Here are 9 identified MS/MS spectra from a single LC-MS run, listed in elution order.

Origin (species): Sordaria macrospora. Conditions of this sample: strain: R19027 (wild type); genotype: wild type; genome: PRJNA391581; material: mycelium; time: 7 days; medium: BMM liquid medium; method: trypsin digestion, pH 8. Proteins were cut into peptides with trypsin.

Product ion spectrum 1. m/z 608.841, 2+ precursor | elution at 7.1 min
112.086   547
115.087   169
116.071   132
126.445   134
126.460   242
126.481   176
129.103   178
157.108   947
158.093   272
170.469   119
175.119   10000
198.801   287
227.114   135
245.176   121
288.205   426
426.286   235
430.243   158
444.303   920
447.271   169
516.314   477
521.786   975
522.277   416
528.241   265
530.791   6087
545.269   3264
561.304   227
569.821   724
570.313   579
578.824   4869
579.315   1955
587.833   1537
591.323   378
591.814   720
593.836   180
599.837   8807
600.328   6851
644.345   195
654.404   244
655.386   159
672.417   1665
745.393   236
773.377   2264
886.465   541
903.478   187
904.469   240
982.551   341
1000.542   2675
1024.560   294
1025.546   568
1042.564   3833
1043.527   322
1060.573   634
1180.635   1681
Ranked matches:
- RSVSDVEIRR, firm, 99%
Bonds covered: 7 of 9; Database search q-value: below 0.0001
Peak assignments:
y1: 175.119
parent-H2O++: 599.837
parent-NH3++: 600.328
y9++: 530.791
b9: 1042.564
b5: 545.269
b7: 773.377
y5: 672.417
b9++: 521.786
y1-H2O: 157.108
y3: 444.303
y9: 1060.573
b9-NH3: 1025.546
immonium R-NH3: 112.086
b8: 886.465
y9-NH3++: 522.277
b9-H2O: 1024.560
y1-NH3: 158.093
b5-NH3: 528.241
y5-H2O: 654.404
b6: 644.345
y5-NH3: 655.386
b4: 430.243
b2-NH3: 227.114

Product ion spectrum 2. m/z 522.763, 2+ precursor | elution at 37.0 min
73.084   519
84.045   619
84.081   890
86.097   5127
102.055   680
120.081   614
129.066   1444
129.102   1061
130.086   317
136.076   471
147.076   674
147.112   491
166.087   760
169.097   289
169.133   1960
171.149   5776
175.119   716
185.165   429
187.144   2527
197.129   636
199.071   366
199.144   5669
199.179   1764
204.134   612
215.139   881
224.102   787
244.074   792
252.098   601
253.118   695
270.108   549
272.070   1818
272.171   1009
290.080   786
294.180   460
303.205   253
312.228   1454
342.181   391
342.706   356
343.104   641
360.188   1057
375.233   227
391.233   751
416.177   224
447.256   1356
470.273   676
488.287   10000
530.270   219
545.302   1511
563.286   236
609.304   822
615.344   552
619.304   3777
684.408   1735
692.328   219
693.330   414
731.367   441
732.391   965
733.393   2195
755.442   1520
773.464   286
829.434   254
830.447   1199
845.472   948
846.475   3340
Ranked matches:
- EC[Carbamidomethyl]APVPPFK, firm, 99%
Bonds covered: 6 of 8; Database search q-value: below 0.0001
Peak assignments:
y4: 488.287
b2-H2O: 272.070
y6: 684.408
y7: 755.442
y1-H2O: 129.102
immonium K-NH3: 84.081
b2: 290.080
y3: 391.233
a1: 102.055
y4-H2O: 470.273
b3-H2O: 343.104
immonium E-H2O: 84.045
immonium F: 120.081
y1: 147.112
y2: 294.180
int PPF: 342.181
y6++: 342.706
y1-NH3: 130.086

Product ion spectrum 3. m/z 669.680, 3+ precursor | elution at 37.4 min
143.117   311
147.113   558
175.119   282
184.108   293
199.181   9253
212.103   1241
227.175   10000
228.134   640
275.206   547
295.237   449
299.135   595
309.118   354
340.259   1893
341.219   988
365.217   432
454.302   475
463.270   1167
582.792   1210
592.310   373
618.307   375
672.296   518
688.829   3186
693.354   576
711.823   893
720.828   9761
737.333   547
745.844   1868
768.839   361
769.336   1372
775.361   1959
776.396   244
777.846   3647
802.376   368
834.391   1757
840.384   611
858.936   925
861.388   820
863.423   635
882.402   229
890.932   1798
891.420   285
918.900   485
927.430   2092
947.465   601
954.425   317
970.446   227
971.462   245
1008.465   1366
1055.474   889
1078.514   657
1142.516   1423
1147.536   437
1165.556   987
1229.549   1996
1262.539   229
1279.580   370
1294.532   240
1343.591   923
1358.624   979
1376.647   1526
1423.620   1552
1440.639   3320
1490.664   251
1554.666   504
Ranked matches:
- ILILNPNSSQSM[Oxidation]TEGMKK, firm, 99%
Bonds covered: 16 of 17; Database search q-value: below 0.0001
Peak assignments:
b2: 227.175
y13++: 720.828
a2: 199.181
y14++: 777.846
y13: 1440.639
y13-CH4SO++: 688.829
y8: 927.430
y11: 1229.549
b3: 340.259
y14-CH4SO++: 745.844
y16++: 890.932
y15++: 834.391
y13-NH3: 1423.620
y13-CH4SO: 1376.647
y10: 1142.516
y14-NH3++: 769.336
int NP: 212.103
y4: 463.270
int ILN: 341.219
y11-CH4SO: 1165.556
y16-CH4SO++: 858.936
y12: 1343.591
y13-H2O++: 711.823
y9: 1055.474
y10-CH4SO: 1078.514
int LN: 228.134
y8-CH4SO: 863.423
y7: 840.384
y17++: 947.465
int PNS: 299.135
y6: 693.354
y1: 147.113
y2: 275.206
y12++: 672.296
y14: 1554.666
int LILN: 454.302
y5: 592.310
y14-H2O++: 768.839
int NP-CO: 184.108
y7-CH4SO: 776.396
y16-NH3++: 882.402

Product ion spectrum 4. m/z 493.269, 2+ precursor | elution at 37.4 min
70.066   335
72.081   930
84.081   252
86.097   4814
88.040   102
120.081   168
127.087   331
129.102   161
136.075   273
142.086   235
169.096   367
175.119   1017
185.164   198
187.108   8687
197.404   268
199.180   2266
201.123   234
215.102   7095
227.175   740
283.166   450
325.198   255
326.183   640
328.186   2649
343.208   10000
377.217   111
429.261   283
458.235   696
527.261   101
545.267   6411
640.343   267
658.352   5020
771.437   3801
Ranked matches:
- DVLLSDPAR, firm, 99%
Bonds covered: 6 of 8; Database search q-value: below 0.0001
Peak assignments:
y3: 343.208
a2: 187.108
b2: 215.102
y5: 545.267
y6: 658.352
immonium L/I: 86.097
y7: 771.437
b3: 328.186
int LL-CO: 199.180
y1: 175.119
immonium V: 72.081
int LL: 227.175
y4: 458.235
y3-NH3: 326.183
int PA: 169.096
immonium P: 70.066
y6-H2O: 640.343
y3-H2O: 325.198
int LS: 201.123
y7-H2O++: 377.217
a1: 88.040
y5-H2O: 527.261

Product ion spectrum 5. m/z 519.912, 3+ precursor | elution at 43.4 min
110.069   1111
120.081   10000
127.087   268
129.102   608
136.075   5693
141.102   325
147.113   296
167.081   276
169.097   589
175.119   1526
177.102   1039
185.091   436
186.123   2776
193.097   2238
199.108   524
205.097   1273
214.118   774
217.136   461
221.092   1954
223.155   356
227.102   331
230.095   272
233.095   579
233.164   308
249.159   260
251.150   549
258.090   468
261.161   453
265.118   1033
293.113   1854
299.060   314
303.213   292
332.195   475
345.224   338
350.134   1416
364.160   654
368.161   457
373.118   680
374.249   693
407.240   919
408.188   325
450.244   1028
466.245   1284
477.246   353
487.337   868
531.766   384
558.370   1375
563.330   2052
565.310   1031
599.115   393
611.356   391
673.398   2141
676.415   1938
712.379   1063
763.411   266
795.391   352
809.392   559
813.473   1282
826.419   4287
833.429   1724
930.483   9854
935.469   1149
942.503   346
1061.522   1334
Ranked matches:
- FGYEMPC[Carbamidomethyl]DALAKR, firm, 99%
Bonds covered: 11 of 12; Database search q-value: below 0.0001
Peak assignments:
immonium F: 120.081
y8: 930.483
immonium Y: 136.075
int GY-CO: 193.097
y6: 673.398
int GY: 221.092
int YE: 293.113
y7: 833.429
y1: 175.119
int GYE: 350.134
y5: 558.370
y9: 1061.522
b2: 205.097
a2: 177.102
int YE-CO: 265.118
y4: 487.337
y3: 374.249
int PC[Carbamidomethyl]D: 373.118
int PC[Carbamidomethyl]: 258.090
b3: 368.161
y2: 303.213
int PC[Carbamidomethyl]-CO: 230.095
Probable co-eluting peptide: NVNFGYGIR/2 at m/z 520.27, with b2 214.118, y3 345.224, y5 565.310, y6 712.379, y7 826.419

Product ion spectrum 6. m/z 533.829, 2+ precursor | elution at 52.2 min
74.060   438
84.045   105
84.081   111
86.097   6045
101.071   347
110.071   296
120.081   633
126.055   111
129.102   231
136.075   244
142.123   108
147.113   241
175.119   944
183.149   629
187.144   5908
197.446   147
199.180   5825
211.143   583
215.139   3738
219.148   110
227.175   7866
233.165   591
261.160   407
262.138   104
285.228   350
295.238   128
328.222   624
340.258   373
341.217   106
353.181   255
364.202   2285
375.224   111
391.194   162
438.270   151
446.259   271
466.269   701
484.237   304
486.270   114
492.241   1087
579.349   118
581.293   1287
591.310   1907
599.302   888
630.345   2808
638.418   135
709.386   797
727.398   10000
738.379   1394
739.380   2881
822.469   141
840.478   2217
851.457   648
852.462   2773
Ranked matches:
- ILLPPSALDK, firm, 99%
Bonds covered: 7 of 9; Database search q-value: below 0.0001
Peak assignments:
y7: 727.398
b2: 227.175
immonium L/I: 86.097
a2: 199.180
y6: 630.345
y7++: 364.202
y8: 840.478
int PPSALD: 581.293
y7-H2O: 709.386
int LP-CO: 183.149
int LP: 211.143
b3: 340.258
int PSALD: 484.237
y4: 446.259
int PPSA: 353.181
y1: 147.113
y1-H2O: 129.102
y8-H2O: 822.469
immonium K-NH3: 84.081
y3: 375.224
y2: 262.138
Probable co-eluting peptide: TLLFVTTDR/2 at m/z 533.30, with y1 175.119, b2 215.139, b3 328.222, y3 391.194, y4 492.241, y5 591.310, y6 738.379, y7 851.457

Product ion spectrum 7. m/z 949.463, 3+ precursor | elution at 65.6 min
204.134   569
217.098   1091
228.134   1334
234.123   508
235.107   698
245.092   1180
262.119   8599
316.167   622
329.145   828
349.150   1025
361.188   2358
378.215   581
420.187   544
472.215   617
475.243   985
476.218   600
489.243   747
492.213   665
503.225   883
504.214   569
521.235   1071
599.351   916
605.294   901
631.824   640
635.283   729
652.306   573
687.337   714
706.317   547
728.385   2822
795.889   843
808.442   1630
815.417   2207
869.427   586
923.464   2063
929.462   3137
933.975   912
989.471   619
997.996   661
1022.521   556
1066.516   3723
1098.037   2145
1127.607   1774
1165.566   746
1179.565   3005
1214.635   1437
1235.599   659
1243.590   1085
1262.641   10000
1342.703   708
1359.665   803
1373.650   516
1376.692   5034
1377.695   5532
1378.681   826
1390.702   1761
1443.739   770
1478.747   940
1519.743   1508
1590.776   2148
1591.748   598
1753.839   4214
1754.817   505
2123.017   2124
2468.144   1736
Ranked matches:
- FNVQYAEQLYAEQPVHNSPGVWNR, firm, 99%
Bonds covered: 17 of 23; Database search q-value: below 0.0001
Peak assignments:
y11: 1262.641
b2: 262.119
y15: 1753.839
y9: 1066.516
y8: 929.462
y20++: 1179.565
y6: 728.385
b3: 361.188
y7: 815.417
y14: 1590.776
y19++: 1098.037
y12: 1390.702
y21-H2O: 2468.144
y13: 1519.743
int VQ: 228.134
b2-NH3: 245.092
y21++: 1243.590
y3: 475.243
y16++: 933.975
y14++: 795.889
int AEQ: 329.145
b4: 489.243
b5-NH3: 635.283
y12-NH3++: 687.337
int YA: 235.107
int QYAE: 492.213
y17++: 997.996
y11++: 631.824
y5++: 316.167
y17-NH3++: 989.471
b4-NH3: 472.215
b5: 652.306
b6-NH3: 706.317
a2: 234.123

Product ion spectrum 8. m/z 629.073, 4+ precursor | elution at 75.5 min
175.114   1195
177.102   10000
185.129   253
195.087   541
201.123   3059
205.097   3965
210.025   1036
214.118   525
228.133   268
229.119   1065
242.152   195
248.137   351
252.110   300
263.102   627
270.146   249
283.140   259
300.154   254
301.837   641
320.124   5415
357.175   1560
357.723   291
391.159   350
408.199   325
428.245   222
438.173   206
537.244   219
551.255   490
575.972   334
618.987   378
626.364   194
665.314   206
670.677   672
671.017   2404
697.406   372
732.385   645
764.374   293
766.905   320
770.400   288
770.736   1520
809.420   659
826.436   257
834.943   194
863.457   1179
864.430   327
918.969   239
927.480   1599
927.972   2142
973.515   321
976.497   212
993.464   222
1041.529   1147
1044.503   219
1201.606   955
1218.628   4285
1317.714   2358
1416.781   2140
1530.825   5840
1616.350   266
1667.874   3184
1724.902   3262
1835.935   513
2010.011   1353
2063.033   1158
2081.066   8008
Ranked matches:
- GFDIAGVEGHNVVPMFEAALQRR, firm, 99%
Bonds covered: 12 of 22; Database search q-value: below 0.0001
Peak assignments:
a2: 177.102
y19: 2081.066
y13: 1530.825
b3: 320.124
y10: 1218.628
b2: 205.097
y15: 1724.902
y14: 1667.874
int DI-CO: 201.123
y11: 1317.714
y12: 1416.781
y16++: 927.480
int DIAG: 357.175
y18: 2010.011
y19-H2O: 2063.033
int DI: 229.119
y10-NH3: 1201.606
y18+++: 670.677
int FD: 263.102
int GH: 195.087
int NV: 214.118
y16-H2O: 1835.935
y6-NH3: 697.406
int GHNV: 408.199
y8-NH3: 973.515
int HN: 252.110
y6++: 357.723
y21+++: 770.400
int AGV: 228.133
int DIA: 300.154
int IA: 185.129
y16-NH3++: 918.969
int EGHN: 438.173
int LQ: 242.152
y5-NH3: 626.364

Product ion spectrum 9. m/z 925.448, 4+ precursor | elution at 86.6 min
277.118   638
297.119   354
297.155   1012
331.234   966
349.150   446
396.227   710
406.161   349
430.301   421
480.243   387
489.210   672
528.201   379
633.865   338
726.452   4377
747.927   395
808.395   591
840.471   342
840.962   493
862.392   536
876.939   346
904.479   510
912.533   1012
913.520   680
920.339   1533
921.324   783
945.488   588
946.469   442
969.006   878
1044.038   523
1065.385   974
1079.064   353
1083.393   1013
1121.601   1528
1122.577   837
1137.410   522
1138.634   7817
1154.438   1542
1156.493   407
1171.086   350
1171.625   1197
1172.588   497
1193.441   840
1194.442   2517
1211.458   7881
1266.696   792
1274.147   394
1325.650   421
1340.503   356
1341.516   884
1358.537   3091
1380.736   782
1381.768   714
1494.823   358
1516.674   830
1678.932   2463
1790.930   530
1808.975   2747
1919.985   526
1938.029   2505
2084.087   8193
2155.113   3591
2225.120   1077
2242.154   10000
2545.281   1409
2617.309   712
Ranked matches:
- GQGVM[Oxidation]SDNDYAGFVSAFEEGQLNKPEWPAQVIAK, good, 90%
Bonds covered: 18 of 33; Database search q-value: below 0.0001
Peak assignments:
y20: 2242.154
y18: 2084.087
b12: 1211.458
y10: 1138.634
y7: 726.452
y19: 2155.113
b13: 1358.537
b12-NH3: 1194.442
y15: 1678.932
b11: 1154.438
b9: 920.339
y20++: 1121.601
y23: 2545.281
y20-NH3: 2225.120
b10: 1083.393
int PAQ: 297.155
y8: 912.533
b10-H2O: 1065.385
y3: 331.234
b13-NH3: 1341.516
y17++: 969.006
b12-H2O: 1193.441
y11: 1266.696
b5: 489.210
int FE: 277.118
y16-NH3: 1790.930
y17-NH3: 1919.985
b11-NH3: 1137.410
y16++: 904.479
y4: 430.301
b13-H2O: 1340.503
int FEE: 406.161
y11++: 633.865